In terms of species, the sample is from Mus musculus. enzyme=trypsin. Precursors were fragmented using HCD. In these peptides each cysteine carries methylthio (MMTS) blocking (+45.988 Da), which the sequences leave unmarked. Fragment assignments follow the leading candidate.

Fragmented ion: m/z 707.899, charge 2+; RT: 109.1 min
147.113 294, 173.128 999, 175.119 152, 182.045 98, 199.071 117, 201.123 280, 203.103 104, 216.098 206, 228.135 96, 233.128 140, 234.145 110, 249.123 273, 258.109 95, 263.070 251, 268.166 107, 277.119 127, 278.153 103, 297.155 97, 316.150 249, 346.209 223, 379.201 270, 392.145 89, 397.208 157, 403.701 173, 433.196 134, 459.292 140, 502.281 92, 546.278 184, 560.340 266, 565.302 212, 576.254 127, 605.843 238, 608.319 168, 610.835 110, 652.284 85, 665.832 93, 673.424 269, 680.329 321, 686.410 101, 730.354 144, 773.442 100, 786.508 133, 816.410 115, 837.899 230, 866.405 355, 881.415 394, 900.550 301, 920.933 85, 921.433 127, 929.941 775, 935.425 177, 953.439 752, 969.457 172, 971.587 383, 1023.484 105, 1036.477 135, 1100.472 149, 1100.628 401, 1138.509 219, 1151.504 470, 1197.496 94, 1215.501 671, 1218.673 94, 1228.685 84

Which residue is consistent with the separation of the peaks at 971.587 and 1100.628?
The residue matching the gap of 129.041 is glutamate (E), residue mass 129.043.

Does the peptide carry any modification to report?
No reportable modification.

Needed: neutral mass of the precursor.
It is 1413.783 Da, since (m/z − 1.00728) × 2 gives that value.

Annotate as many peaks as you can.
1100.628 = y10, 971.587 = y9, 900.550 = y8, 147.113 = y1, 673.424 = y6, 560.340 = y5, 605.843 = y11-H2O²⁺, 346.209 = y3, 459.292 = y4, 786.508 = y7, 297.155 = b3-H2O, 1228.685 = y11

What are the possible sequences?
VSQEANLLTLAQK
Posterior probability: 99%
Probable second peptide in the scan: SIDM(ox)SWDSVTMK (2+, m/z 708.31): 201.123 = b2, 278.153 = y2, 316.150 = b3, 379.201 = y3, 565.302 = y5, 680.329 = y6, 866.405 = y7, 953.439 = y8, 1100.472 = y9, 1215.501 = y10